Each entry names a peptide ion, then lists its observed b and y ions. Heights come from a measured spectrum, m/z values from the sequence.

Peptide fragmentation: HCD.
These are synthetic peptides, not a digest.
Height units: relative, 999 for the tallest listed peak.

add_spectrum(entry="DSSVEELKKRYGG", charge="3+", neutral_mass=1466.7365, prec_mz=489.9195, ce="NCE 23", peak_mz=[203.0663, 411.2532, 475.7745, 540.2958, 580.3202, 589.8300, 633.3461, 676.8621], i=[160, 20, 20, 200, 10, 250, 999, 80], label=["b2", "y7 2+", "y8 2+", "y9 2+", "y5", "y10 2+", "y11 2+", "y12 2+"])

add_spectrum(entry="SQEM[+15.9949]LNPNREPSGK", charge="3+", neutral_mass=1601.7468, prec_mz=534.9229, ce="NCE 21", peak_mz=[216.0979, 345.1405, 388.2191, 442.7329, 492.1759, 499.7543, 556.2964, 605.2599, 608.2748, 629.8141, 694.3354, 758.3646], i=[290, 40, 30, 80, 20, 70, 70, 10, 20, 170, 999, 10], label=["b2", "b3", "y4", "y8 2+", "b4", "y9 2+", "y10 2+", "b5", "b10 2+", "y11 2+", "y12 2+", "y13 2+"])

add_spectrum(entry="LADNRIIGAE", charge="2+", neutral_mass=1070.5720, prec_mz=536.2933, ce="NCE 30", peak_mz=[148.0604, 185.1284, 219.0975, 276.1190, 285.6534, 300.1554, 342.1954, 389.2031, 427.2481, 462.7667, 570.2994, 658.3882, 683.3835, 772.4312, 796.4676, 853.4890, 887.4581, 924.5261, 958.4952], i=[999, 400, 310, 270, 30, 100, 70, 130, 70, 50, 170, 60, 350, 240, 779, 390, 909, 380, 509], label=["y1", "b2", "y2", "y3", "b5 2+", "b3", "b6 2+", "y4", "b8 2+", "b9 2+", "b5", "y6", "b6", "y7", "b7", "b8", "y8", "b9", "y9"])

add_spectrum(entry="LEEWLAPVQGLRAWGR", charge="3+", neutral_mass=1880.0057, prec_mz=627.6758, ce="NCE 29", peak_mz=[175.1190, 243.1339, 372.1765, 558.2559, 570.3253, 605.8438, 662.3859, 671.3399, 755.4255, 819.9468, 884.4681], i=[20, 360, 180, 60, 689, 999, 809, 30, 559, 659, 90], label=["y1", "b2", "b3", "b4", "y10 2+", "y11 2+", "y12 2+", "b5", "y13 2+", "y14 2+", "y15 2+"])

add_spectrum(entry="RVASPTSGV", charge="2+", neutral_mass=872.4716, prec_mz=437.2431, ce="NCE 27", peak_mz=[118.0863, 175.1077, 256.1530, 256.1768, 262.1397, 306.6768, 327.2139, 363.1874, 378.7036, 414.2459, 460.2402, 511.2987, 547.2722, 612.3464, 699.3784, 756.3999], i=[460, 809, 40, 10, 420, 90, 70, 10, 40, 470, 130, 10, 30, 979, 999, 999], label=["y1", "y2", "b5 2+", "b2", "y3", "b6 2+", "b3", "y4", "b8 2+", "b4", "y5", "b5", "y6", "b6", "b7", "b8"])